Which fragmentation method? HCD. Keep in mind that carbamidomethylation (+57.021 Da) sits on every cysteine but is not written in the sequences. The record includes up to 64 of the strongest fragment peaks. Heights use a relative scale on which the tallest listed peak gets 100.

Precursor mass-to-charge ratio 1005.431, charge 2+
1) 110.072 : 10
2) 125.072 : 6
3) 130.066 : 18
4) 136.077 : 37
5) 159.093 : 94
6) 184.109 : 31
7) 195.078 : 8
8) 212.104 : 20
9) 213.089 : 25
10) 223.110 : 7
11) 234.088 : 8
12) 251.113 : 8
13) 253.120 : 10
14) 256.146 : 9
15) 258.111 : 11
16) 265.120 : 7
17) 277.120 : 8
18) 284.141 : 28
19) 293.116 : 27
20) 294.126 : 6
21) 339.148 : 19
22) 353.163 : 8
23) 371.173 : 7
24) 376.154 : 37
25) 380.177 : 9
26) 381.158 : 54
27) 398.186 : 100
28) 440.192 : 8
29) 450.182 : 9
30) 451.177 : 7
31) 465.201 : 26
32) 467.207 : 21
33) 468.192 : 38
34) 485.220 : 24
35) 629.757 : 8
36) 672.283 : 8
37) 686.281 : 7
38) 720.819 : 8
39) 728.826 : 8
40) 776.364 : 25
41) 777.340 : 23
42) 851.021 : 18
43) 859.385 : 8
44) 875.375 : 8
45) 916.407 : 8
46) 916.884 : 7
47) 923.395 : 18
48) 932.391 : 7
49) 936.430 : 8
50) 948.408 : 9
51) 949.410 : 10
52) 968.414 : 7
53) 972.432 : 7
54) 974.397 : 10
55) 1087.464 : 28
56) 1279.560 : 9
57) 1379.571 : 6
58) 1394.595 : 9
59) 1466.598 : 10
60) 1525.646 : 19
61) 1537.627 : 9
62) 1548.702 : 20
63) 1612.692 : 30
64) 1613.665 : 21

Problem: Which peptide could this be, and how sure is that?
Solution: NPWSMDENLM(ox)HISYEAG
Confidence: almost certain, 99%

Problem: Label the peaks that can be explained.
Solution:
776.364 y7
923.395 y8 +M(ox)
1279.560 y11 +ENL
1394.595 y12 +D
1525.646 y13 +M
1612.692 y14 +S
948.408 y16 2+ +PW
212.104 b2 +NP
398.186 b3 +W
485.220 b4 +S
1087.464 b9
686.281 b11 2+ +M(ox)H
932.391 b15 2+
258.111 y3-H2O
916.407 y16-CH4SO 2+
195.078 b2-NH3
380.177 b3-H2O
381.158 b3-NH3
467.207 b4-H2O
468.192 b4-NH3
1466.598 b12-H2O
777.340 b13-H2O 2+
184.109 a2
256.146 internal PW-CO
265.120 internal YE-CO
284.141 internal PW
293.116 internal YE
353.163 internal PWS-H2O
371.173 internal PWS
110.072 imm. H
136.077 imm. Y
159.093 imm. W

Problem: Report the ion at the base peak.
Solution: m/z 398.186 is labelled b3, which refers to the first 3 residues (NPW), charge 1+.

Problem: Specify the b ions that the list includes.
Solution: b2, b3, b4, b9, b11 and b15.

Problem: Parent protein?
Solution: Argininosuccinate synthase (ASS1, P00966), residues 177 to 193.

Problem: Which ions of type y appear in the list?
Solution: y7, y8, y11, y12, y13, y14 and y16.